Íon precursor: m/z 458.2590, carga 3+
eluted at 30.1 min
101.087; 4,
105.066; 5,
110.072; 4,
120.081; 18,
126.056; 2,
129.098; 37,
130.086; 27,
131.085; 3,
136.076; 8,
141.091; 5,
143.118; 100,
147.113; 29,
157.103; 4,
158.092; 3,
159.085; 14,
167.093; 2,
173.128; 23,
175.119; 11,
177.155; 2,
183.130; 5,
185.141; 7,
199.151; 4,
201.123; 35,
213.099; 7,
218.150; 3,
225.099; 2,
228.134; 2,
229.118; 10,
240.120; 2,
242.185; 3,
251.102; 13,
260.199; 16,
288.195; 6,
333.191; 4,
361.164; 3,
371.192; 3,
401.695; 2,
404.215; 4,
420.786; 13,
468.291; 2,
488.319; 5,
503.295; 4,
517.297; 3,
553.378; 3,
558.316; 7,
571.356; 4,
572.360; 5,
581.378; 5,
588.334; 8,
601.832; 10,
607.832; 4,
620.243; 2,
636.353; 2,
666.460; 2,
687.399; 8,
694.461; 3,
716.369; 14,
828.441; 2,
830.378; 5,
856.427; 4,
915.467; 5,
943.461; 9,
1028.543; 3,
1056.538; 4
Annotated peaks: y(1)-NH3+ 130.086; a(1)+ 143.118; y(1)+ 147.113; y(2)-H2O+ 242.185; y(2)+ 260.199; y(7)++ 420.786; int. TRPL 468.291; y(9)++ 558.316; y(10)++ 601.832
Proposed peptide: (+57.02)-LSC(+57.02)DTRPLILK
Confidence: likely, 75%
Next best: other - unlikely, 25%
Measured neutral mass: 1371.755 Da

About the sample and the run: The biological source of the sample is Homo sapiens. RIPA/IP buffer lysis, anti-Flag M2 magnetic bead pull-down, 3xFlag peptide elution, reduction, alkylation, trypsin digestion, C18 desalting; LC-MS/MS on Q Exactive. Digestion protease: trypsin. Spectrometer: Q Exactive.